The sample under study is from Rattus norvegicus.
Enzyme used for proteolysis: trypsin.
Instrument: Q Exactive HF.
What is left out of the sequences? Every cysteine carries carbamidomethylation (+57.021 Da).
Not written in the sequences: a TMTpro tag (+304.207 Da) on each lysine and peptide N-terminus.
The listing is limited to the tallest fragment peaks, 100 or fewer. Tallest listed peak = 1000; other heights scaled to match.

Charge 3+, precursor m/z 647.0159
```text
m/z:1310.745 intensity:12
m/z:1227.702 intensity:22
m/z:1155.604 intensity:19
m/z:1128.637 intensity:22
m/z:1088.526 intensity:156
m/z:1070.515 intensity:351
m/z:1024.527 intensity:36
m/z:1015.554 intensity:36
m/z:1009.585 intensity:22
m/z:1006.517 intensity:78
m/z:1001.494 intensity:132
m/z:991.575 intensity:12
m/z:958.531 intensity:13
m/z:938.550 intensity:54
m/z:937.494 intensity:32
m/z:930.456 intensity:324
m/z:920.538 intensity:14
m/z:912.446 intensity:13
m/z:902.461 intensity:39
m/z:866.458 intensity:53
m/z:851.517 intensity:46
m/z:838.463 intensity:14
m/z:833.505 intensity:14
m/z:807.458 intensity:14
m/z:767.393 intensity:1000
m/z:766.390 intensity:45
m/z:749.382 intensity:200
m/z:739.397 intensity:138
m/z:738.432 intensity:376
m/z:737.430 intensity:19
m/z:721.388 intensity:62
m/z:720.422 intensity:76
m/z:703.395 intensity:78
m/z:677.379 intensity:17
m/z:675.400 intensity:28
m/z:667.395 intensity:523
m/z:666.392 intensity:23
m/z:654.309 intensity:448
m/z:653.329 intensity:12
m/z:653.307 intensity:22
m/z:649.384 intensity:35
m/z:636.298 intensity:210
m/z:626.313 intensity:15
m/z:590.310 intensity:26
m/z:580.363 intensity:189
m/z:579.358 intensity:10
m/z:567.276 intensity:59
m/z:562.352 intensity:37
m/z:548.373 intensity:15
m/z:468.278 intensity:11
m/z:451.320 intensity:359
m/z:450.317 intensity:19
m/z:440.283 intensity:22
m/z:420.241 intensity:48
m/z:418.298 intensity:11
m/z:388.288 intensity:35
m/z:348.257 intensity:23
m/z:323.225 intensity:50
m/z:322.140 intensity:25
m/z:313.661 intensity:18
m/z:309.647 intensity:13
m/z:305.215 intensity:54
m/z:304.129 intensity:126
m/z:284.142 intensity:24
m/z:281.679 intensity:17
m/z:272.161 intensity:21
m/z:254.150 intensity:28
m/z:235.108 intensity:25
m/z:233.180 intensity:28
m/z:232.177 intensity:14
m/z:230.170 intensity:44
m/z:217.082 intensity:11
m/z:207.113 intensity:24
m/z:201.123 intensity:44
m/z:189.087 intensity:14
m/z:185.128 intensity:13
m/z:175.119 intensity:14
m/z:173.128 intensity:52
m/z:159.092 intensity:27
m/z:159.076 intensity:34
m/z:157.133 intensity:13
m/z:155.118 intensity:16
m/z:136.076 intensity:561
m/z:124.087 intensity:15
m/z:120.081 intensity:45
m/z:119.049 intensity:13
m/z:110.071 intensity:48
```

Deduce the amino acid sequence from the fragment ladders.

At charge 3+, a precursor m/z of 647.0159 gives a neutral mass of 1938.026 Da.

y series, reading in from the C-terminus, initial value water plus a proton (19.018):
y1 451.320: +432.302 = K(+304.21)
y2 580.363: +129.043 = E
y3 667.395: +87.032 = S
y4 738.432: +71.037 = A
y5 851.517: +113.085 = L/I
y6 938.550: +87.033 = S
y7 1009.585: +71.035 = A
How far from the last y ion to MH+? 929.45 = unidentified residues

Take a proton (1.007) as the start and read the b series from the N-terminus:
b1 420.241: +419.234 = D with the terminal +304.21
b2 567.276: +147.035 = M(+15.99)
b3 654.309: +87.033 = S
b4 767.393: +113.084 = L/I
b5 930.456: +163.063 = Y
b6 1001.494: +71.038 = A
b7 1088.526: +87.032 = S

The spectrum is assigned to DM[Oxidation]SLYASLASEK, calculated mass 1938.027 Da. Telling L from I takes more than these masses.

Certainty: 99%
Fragment ions: 451.32 y1, 580.36 y2, 667.40 y3, 738.43 y4, 851.52 y5, 938.55 y6, 1009.59 y7, 420.24 b1, 567.28 b2, 654.31 b3, 767.39 b4, 930.46 b5, 1001.49 b6, 1088.53 b7, 562.35 y2-H2O, 281.68 y2-H2O++, 649.38 y3-H2O, 720.42 y4-H2O, 833.51 y5-H2O, 920.54 y6-H2O, 991.58 y7-H2O, 590.31 b3-CH4SO, 636.30 b3-H2O, 703.40 b4-CH4SO, 749.38 b4-H2O, 866.46 b5-CH4SO, 912.45 b5-H2O, 937.49 b6-CH4SO, 1024.53 b7-CH4SO, 1070.52 b7-H2O, 626.31 a3, 739.40 a4, 902.46 a5, 157.13 int LA-CO, 159.08 int AS, 173.13 int SL-CO, 185.13 int LA, 189.09 int SE-CO, 201.12 int SL, 207.11 int YA-CO, 217.08 int SE, 235.11 int YA, 254.15 int ASL-H2O, 272.16 int ASL, 304.13 int YAS-H2O, 322.14 int YAS, 136.08 imm(Y), 305.22 cleaved tag